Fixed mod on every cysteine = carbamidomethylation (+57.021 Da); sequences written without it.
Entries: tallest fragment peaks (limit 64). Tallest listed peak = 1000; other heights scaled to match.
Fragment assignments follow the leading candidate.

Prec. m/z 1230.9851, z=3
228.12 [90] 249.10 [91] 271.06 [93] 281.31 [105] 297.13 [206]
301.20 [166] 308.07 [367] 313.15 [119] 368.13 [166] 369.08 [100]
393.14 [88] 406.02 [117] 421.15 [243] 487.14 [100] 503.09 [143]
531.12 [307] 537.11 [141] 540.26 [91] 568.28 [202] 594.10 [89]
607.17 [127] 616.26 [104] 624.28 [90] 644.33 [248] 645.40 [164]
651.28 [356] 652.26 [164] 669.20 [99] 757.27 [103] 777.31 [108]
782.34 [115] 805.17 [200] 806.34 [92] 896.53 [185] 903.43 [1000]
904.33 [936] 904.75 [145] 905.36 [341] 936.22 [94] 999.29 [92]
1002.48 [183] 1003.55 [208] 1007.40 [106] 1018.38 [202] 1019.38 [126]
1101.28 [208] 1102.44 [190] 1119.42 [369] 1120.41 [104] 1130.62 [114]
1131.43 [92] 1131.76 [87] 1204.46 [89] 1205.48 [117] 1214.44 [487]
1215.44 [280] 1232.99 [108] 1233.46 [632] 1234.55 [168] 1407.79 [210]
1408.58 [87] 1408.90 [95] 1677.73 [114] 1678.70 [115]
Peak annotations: 607.17 y5, 903.43 y8 +PAQ, 1002.48 y9 +V, 1130.62 y10 +Q, 1407.79 y12 +NY, 782.34 y14^2 +GV, 1677.73 y15 +N, 301.20 b2 +HY, 487.14 b4 +VS, 805.17 b7 +CSA, 1018.38 b9 +VN, 1119.42 b10 +T, 1007.40 b18^2, 1214.44 b11-H2O, 777.31 a7, 368.13 y6^2 or b6^2, 1019.38 b9 iso1, 1120.41 b10 iso1, 1131.43 y10 iso1, 1215.44 b11-H2O iso1, 1678.70 y15 iso1
Putative peptide: HYVSCSAVNTLPPIIFTINGVNYQVPAQAYILK
Confidence: confident
Runners-up: none close
PTMs: only the fixed ones | Precursor mass error: +1.5 ppm | Backbone bonds with an ion: 12 of 32 | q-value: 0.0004 | Precursor neutral mass: 3689.933 Da | Order not fixed by the main ion series: H1-Y2, V3-S4, C5-A7, V8-N9, L11-I18, G20-V21, N22-Y23, P26-Q28, A29-K33

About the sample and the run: Digest: trypsin. Frag. method: HCD. MS2 resolution: low (0.5 m/z tolerance).